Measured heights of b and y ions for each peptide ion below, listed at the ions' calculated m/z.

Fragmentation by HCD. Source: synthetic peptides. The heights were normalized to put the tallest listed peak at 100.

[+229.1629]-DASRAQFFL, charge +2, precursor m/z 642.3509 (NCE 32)
132.102 5 y1
279.170 46 y2
330.187 29 b4^2
345.197 52 b1
365.706 20 b5^2
416.234 17 b2
426.239 5 y3
429.735 37 b6^2
503.266 56 b3
554.297 5 y4
576.804 100 b8^2
659.367 8 b4
730.405 6 b5
781.436 3 y6
858.463 6 b6
868.468 9 y7
939.505 46 y8
1005.531 8 b7

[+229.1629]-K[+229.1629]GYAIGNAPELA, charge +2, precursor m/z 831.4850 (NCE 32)
203.139 10 y2
332.182 3 y3
429.234 40 y4
500.271 5 y5
524.831 17 b6^2
581.853 100 b7^2
587.428 9 b1
617.371 100 b8^2
665.898 5 b9^2
730.419 56 b10^2
786.961 11 b11^2
807.513 6 b3
878.550 11 b4
991.634 9 b5
1048.656 5 b6
1162.698 22 b7
1233.736 19 b8

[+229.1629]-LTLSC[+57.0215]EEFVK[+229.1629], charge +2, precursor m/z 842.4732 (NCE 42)
343.254 100 b1
376.276 74 y1
444.302 85 b2
475.344 30 y2
557.386 32 b3
622.413 25 y3
644.418 24 b4
751.455 14 y4
804.449 20 b5
880.498 10 y5
933.491 22 b6
1040.528 7 y6
1062.534 35 b7
1127.560 8 y7
1209.602 15 b8
1240.645 4 y8
1308.671 4 b9
1341.692 6 y9

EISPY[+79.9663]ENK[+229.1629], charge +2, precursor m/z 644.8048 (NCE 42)
243.134 5 b2
376.276 34 y1
480.225 100 y5^2
490.319 41 y2
619.361 47 y3
862.391 38 y4
959.444 11 y5

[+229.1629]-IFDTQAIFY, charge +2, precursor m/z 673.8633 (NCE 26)
182.081 6 y1
329.150 44 y2
343.254 2 b1
442.234 1 y3
490.323 1 b2
605.350 7 b3
706.397 6 b4
834.456 19 b5
905.493 100 b6
1018.577 81 b7
1165.646 3 b8

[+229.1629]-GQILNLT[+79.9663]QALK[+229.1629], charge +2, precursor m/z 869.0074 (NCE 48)
287.192 39 b1
376.276 32 y1
415.250 100 b2
489.360 15 y2
528.334 44 b3
560.397 8 y3
641.418 20 b4
688.456 4 y4
755.461 22 b5
868.545 3 b6

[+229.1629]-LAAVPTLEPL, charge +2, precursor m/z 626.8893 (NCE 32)
132.102 4 y1
229.155 100 y2
343.254 4 b1
358.197 1 y3
414.291 4 b2
485.328 18 b3
584.397 71 b4
782.497 12 b6
895.581 9 b7
1024.624 30 b8